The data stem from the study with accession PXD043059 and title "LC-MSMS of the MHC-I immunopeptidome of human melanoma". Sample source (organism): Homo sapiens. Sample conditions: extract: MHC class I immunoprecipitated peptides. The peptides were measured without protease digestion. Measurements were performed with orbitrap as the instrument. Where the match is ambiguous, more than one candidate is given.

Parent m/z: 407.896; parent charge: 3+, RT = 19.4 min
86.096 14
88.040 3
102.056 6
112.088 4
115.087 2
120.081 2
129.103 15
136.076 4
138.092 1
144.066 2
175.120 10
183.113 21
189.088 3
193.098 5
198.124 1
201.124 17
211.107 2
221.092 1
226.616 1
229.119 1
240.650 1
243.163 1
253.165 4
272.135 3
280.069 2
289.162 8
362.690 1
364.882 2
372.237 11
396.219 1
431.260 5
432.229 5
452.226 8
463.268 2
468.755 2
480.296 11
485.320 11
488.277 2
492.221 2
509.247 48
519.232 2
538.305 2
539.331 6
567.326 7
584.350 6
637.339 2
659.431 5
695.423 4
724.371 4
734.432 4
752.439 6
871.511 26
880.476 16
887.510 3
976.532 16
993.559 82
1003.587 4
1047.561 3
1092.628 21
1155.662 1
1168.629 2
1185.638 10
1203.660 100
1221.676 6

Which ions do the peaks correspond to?
L/I immonium 86.096 | a1 102.056 | R-17 immonium 112.088 | Y immonium 136.076 | y1 175.120 | internal GY-28 193.098 | a2 201.124 | b2-18 211.107 | internal GY 221.092 | y3^2 226.616 | b2 229.119 | b4-18^2 240.650 | y2-17 272.135 | y2 289.162 | y6^2 362.690 | y9^3 364.882 | internal RSK 372.237 | y7-17^2 432.229 | y3 452.226 | b4-18 480.296 | internal LRSK 485.320 | y8-18^2 488.277 | y4-17 492.221 | y4 509.247 | y9-17^2 538.305 | b5-18 567.326 | y5 637.339 | b6-18 695.423 | y6 724.371 | b7-18 752.439 | y7 880.476 | y8-17 976.532 | y8 993.559 | b9 1047.561 | y9 1092.628 | p 1221.676

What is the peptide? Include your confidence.
EVLRSKGYNR
Match probability: 0.99